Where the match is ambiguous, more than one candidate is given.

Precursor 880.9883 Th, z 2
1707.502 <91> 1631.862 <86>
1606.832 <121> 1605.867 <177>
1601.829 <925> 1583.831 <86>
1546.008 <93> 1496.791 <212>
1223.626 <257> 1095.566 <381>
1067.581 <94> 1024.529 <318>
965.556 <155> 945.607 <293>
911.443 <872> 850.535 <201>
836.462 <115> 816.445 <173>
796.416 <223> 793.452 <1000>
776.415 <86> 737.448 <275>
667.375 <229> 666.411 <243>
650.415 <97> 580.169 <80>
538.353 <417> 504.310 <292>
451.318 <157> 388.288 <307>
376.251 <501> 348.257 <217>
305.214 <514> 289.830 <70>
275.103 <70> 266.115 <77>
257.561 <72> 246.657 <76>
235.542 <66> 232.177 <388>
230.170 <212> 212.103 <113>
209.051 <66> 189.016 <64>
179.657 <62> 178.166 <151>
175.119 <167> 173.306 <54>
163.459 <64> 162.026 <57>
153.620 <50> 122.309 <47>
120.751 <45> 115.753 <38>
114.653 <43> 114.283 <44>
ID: (+304.21)-AQYEDIAQK(+304.21)S, 99%
PTMs: a TMTpro tag on the N-terminus and a TMTpro tag on K9
Molecular formula: C65[13C]14H127N15[15N]4O25
Precursor error: +1.1 ppm
Intensity explained: 45%
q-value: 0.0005
Identified fragments:
305.214: cleaved tag
348.257: a1
376.251: b1
504.310: b2
538.353: y2
666.411: y3
667.375: b3
737.448: y4
796.416: b4
850.535: y5
911.443: b5
965.556: y6
1024.529: b6
1095.566: b7
1223.626: b8

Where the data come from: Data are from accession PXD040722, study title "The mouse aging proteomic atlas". Sample origin: Mus musculus. Sample conditions: strain: C57BL/6J; genotype: wild type; mixed in run: ages 6, 15, 24 and 30 months. For digestion, trypsin was used. Acquisition was done on Orbitrap Fusion Lumos.